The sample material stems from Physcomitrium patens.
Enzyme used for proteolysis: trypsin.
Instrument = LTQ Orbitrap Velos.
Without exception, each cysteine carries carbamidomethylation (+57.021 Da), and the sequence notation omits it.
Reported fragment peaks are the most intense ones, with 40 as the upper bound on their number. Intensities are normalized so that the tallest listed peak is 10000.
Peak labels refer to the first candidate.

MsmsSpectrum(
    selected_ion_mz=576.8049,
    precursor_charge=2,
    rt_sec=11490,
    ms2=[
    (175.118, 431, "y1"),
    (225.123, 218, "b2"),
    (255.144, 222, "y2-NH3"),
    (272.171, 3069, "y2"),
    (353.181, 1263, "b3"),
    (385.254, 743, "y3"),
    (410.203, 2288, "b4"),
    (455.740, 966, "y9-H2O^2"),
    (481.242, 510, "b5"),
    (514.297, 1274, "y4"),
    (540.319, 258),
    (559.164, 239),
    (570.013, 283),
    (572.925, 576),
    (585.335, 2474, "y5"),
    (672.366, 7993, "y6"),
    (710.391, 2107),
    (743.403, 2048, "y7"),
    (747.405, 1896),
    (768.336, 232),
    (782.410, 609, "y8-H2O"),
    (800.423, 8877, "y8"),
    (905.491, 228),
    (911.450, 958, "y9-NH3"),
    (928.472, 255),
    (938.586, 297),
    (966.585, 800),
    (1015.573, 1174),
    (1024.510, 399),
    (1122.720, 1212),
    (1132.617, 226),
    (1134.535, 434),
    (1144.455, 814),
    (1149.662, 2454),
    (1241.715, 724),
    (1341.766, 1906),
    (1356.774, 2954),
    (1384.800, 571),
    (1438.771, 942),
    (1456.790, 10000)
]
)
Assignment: [Gln->pyro-Glu]-QLQGASAELPR
Assignment confidence: confident
PTMs: cyclisation to pyroglutamate on the N-terminus
Elemental formula: C49H81N15O17
Monoisotopic mass: 1151.5935 Da
Intensity explained: 52%
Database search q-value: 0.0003
Taxon: Physcomitrium patens
Measured neutral mass: 1151.595 Da
Residues whose order the peaks leave open: Q1-L2